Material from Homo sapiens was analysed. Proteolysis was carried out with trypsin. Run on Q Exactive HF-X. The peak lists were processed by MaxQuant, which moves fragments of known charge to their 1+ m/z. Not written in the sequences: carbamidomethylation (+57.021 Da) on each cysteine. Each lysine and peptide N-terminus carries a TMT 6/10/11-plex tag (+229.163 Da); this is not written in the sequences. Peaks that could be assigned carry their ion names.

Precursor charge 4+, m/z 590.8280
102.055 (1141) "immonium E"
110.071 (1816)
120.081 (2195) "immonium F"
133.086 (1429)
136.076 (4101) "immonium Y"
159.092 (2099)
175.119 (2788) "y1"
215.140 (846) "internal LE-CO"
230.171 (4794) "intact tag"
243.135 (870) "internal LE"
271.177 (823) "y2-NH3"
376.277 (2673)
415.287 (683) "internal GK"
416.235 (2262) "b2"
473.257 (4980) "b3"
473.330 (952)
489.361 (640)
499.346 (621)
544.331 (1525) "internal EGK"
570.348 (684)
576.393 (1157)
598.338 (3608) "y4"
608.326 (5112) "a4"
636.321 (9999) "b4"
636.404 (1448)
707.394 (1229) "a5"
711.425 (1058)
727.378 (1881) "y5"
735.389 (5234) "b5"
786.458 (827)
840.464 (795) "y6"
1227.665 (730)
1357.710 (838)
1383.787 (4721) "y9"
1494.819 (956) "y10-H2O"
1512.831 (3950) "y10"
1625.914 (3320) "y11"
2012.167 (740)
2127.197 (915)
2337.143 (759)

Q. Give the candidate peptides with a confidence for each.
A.
1) ADGYVLEGKELEFYLR (prob. 99%)

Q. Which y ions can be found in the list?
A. y1, y4, y5, y6, y9, y10 and y11.

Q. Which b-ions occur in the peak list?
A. b2, b3, b4 and b5.

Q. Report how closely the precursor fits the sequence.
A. Calc. m/z 590.8280, error 0.0 ppm.

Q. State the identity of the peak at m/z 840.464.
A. The identity of the m/z 840.464 peak is y6: the last 6 residues (LEFYLR), charge 1+.